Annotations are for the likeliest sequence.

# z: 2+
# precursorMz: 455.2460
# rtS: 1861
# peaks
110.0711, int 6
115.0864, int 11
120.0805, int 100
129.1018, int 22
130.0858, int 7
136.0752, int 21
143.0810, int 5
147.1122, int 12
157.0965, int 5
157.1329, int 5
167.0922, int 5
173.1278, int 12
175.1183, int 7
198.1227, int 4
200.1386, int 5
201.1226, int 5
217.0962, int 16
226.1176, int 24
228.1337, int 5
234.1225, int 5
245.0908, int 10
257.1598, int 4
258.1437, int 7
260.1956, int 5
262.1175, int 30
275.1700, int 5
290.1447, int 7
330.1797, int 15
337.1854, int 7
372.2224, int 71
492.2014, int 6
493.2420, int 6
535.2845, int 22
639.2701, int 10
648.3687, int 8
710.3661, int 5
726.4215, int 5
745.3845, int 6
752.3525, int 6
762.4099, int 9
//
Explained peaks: 147.1122 is y1; 275.1700 is y2; 372.2224 is y3; 535.2845 is y4; 648.3687 is y5; 762.4099 is y6; 262.1175 is b2; 129.1018 is y1-H2O; 130.0858 is y1-NH3; 257.1598 is y2-H2O; 258.1437 is y2-NH3; 745.3845 is y6-NH3; 245.0908 is b2-NH3; 234.1225 is a2; 198.1227 is int. PQ-CO; 200.1386 is int. NI-CO; 226.1176 is int. PQ; 228.1337 is int. NI; 120.0805 is Imm-F; 136.0752 is Imm-Y
Peptide candidates:
1) FNIYPQK (prob. 99%)
Mods: none
Chemical formula: C44H64N10O11
Monoisotopic mass: 908.4756 Da
Matched intensity: 72%
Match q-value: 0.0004
From protein: dihydropyrimidinase (LOC116307765, A0A6P8JAU8)
Residues: 386-392
Precursor neutral mass: 908.477 Da
Stretches of unproven order: none

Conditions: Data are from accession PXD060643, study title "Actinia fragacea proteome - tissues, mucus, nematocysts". Derived from Actinia fragacea. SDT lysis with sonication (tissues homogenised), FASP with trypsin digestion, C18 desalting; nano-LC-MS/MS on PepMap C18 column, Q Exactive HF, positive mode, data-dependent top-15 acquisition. Sample details: extract: SDT buffer protein extract, trypsin digest. The enzyme used for digestion was trypsin. Acquisition instrument: Q Exactive HF.